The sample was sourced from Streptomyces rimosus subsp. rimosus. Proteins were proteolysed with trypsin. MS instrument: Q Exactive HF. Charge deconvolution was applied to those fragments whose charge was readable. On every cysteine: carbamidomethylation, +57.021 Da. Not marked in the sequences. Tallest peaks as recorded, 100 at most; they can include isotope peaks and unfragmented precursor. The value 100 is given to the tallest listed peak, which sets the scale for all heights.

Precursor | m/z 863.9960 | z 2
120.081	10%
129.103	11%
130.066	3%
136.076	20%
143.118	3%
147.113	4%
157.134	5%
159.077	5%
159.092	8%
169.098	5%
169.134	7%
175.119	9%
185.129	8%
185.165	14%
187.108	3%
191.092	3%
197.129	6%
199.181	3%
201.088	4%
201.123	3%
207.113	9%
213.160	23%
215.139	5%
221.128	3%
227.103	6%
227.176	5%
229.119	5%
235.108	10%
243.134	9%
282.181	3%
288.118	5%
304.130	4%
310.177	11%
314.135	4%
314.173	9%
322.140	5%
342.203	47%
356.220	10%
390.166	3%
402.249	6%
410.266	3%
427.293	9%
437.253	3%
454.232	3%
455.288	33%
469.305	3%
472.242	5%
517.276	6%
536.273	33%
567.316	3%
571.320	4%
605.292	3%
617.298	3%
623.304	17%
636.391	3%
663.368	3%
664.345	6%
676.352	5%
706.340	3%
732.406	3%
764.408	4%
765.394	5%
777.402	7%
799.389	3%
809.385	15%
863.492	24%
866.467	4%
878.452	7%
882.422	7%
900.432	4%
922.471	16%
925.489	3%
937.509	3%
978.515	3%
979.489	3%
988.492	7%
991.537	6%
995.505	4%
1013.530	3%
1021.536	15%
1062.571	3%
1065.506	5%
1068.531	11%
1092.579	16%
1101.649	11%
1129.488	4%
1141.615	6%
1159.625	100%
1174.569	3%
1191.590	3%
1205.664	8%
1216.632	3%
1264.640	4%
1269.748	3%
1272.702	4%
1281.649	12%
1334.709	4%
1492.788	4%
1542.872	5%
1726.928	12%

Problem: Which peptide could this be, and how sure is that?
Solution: LVELIPALTTGEETIK - very high

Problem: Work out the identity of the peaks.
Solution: 129.103 y1-H2O | 147.113 y1 | 185.165 a2 | 213.160 b2 | 282.181 int(IPA) | 288.118 int(TGE) | 342.203 b3 | 356.220 int(ELI) | 427.293 a4 | 455.288 b4 | 676.352 y6 | 777.402 y7 | 878.452 y8 | 991.537 y9 | 1062.571 y10 | 1141.615 y11-H2O | 1159.625 y11 | 1272.702 y12